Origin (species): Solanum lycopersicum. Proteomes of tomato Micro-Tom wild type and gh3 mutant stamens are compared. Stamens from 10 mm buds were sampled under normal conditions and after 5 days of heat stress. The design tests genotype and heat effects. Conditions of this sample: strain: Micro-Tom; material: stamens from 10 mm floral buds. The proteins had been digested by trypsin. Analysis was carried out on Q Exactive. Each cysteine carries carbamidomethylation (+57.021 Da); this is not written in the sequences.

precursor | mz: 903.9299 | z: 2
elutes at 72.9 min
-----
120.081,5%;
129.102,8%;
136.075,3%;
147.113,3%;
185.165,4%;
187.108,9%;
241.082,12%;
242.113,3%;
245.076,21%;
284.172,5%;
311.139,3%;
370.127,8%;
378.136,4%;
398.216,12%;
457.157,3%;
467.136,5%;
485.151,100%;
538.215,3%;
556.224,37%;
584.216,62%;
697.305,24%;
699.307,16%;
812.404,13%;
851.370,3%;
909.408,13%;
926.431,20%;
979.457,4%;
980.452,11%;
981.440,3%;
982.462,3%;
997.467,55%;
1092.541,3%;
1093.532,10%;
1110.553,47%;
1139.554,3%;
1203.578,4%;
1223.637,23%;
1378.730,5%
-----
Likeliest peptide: (-17.03)-QEEDVIIANLDADNHK [confident, 99%]
Mods: cyclisation to pyroglutamate on the N-terminus; Chemical formula: C76H119N21O30; Precursor error: +1.1 ppm; Share of listed intensity explained: 88%; Bonds covered: 11 of 15
Assignments: {"129.102": "y1-H2O", "147.113": "y1", "241.082": "b2", "245.076": "internal ED", "284.172": "y2", "370.127": "b3", "398.216": "y3", "457.157": "a4", "467.136": "b4-H2O", "485.151": "b4", "556.224": "a5", "584.216": "b5", "697.305": "b6", "699.307": "y6", "909.408": "y8-NH3", "926.431": "y8", "979.457": "y9-H2O", "980.452": "y9-NH3", "997.467": "y9", "1092.541": "y10-H2O", "1093.532": "y10-NH3", "1110.553": "y10", "1223.637": "y11"}